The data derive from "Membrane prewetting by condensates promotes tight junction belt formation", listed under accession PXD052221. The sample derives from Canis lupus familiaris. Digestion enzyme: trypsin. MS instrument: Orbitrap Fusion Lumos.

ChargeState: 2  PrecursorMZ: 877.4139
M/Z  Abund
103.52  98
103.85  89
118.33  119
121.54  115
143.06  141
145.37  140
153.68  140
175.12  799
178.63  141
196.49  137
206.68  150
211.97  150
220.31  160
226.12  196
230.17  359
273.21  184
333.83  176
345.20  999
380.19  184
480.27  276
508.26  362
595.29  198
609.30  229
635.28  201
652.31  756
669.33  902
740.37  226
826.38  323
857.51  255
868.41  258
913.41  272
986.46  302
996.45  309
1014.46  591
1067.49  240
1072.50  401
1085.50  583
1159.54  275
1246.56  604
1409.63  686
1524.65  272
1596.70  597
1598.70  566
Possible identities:
  (tmt)-DYSSGSSTAPGPQDR 99%
Modified residues: a TMT 6/10/11-plex tag on the N-terminus
Formula: C69[13C]4H113N20[15N]O29
Theoretical neutral mass: 1752.8118 Da
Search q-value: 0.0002
Measured neutral mass: 1752.813 Da
Fragment ions: 175.12 = y1 | 226.12 = PQ internal | 230.17 = whole tag | 345.20 = b1 | 380.19 = PGPQ internal | 480.27 = a2 | 508.26 = b2 | 595.29 = b3 | 652.31 = y6-NH3 | 669.33 = y6 | 740.37 = y7 | 826.38 = b6 | 868.41 = precursor-H2O^2 | 913.41 = b7 | 996.45 = b8-H2O | 1014.46 = b8 | 1067.49 = b9-H2O | 1072.50 = y11 | 1085.50 = b9 | 1159.54 = y12 | 1246.56 = y13 | 1409.63 = y14